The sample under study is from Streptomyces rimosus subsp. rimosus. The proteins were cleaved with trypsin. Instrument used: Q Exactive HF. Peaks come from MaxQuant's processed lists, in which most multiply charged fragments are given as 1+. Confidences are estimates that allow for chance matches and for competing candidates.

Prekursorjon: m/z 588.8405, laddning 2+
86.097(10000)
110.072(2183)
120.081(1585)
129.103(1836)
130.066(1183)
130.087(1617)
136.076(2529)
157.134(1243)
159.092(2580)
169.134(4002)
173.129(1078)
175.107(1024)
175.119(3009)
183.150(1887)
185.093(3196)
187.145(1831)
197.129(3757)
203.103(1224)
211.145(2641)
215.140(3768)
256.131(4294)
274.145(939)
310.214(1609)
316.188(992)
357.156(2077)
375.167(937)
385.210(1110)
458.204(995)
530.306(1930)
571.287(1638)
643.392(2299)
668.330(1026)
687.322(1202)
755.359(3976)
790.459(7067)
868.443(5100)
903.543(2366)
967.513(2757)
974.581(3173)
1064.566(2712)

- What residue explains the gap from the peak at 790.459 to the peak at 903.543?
  The peaks are 113.084 apart, matching leucine or isoleucine (L/I) with residue mass 113.084.

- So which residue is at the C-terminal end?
  It is arginine (R).

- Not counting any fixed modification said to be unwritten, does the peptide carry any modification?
  No, nothing to report.

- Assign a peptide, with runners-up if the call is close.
  TTAIFINQLR - 0.99

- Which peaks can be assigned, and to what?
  [(86.097, "imm. L/I"), (120.081, "imm. F"), (175.107, "a2"), (175.119, "y1"), (185.093, "b2-H2O"), (203.103, "b2"), (256.131, "b3-H2O"), (530.306, "y4"), (643.392, "y5"), (790.459, "y6"), (903.543, "y7"), (974.581, "y8")]

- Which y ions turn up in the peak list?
  y1, y4, y5, y6, y7 and y8.

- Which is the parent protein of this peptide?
  Protein RecA (recA, A0ABY3YXJ4), residues 187 to 196.

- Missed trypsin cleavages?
  No.

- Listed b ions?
  b2.